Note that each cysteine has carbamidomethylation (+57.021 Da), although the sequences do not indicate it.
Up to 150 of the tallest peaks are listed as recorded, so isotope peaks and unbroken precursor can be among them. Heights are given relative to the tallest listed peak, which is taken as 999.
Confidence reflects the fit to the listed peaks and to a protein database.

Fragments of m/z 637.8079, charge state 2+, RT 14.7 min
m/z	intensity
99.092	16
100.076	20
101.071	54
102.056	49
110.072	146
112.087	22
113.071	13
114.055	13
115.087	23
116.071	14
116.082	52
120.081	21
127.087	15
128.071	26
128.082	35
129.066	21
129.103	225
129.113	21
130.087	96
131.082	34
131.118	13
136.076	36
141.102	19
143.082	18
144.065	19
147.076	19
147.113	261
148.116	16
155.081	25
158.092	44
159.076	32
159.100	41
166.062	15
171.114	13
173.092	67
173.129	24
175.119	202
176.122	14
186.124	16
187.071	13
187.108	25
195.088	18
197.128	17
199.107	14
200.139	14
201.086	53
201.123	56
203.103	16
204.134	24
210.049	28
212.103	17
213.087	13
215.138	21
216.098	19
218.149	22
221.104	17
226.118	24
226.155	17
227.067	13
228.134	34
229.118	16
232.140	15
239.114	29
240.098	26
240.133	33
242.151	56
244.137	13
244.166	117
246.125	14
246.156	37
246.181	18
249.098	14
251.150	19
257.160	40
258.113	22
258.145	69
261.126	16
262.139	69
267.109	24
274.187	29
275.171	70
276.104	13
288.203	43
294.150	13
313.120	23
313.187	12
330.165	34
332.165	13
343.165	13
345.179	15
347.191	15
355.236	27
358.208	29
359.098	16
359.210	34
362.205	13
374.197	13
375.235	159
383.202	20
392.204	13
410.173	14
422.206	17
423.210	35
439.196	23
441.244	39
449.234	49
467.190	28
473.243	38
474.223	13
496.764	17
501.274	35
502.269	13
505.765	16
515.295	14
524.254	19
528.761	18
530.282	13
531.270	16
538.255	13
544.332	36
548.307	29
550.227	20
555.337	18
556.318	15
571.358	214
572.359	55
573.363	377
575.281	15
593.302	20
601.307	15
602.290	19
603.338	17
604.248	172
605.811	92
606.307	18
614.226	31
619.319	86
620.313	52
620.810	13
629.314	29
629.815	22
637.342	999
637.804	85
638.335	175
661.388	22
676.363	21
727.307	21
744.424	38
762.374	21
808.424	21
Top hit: AEEHM(+15.99)IVSSQK
Probability: 0.99
Lower-ranked matches: nothing close
PTMs: oxidation on M5
Intensity explained: 27%
Backbone bonds with an ion: 10 of 10
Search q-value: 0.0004
Order not fixed by the main ion series: none
Peaks accounted for: 147.113 [y1] | 275.171 [y2] | 362.205 [y3] | 449.234 [y4] | 548.307 [y5] | 661.388 [y6] | 808.424 [y7] | 473.243 [y8++] | 602.290 [y10++] | 201.086 [b2] | 467.190 [b4] | 614.226 [b5] | 727.307 [b6] | 129.103 [y1-H2O] | 130.087 [y1-NH3] | 257.160 [y2-H2O] | 258.145 [y2-NH3] | 345.179 [y3-NH3] | 531.270 [y5-NH3] | 744.424 [y7-CH4SO] | 441.244 [y8-CH4SO++] | 528.761 [y9-H2O++] | 550.227 [b5-CH4SO] | 762.374 [b7-CH4SO] | 173.092 [a2] | 439.196 [a4] | 605.811 [parent-CH4SO++] | 637.804 [parent++] | 101.071 [immonium Q] | 102.056 [immonium E] | 110.072 [immonium H] | 148.116 [y1 iso1] | 606.307 [parent-CH4SO++ iso1]

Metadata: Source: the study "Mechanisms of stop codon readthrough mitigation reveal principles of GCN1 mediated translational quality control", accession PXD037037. The study's record names Caenorhabditis elegans and Homo sapiens. The proteins were cleaved with trypsin. Instrument and fragmentation method: Q Exactive HF, HCD.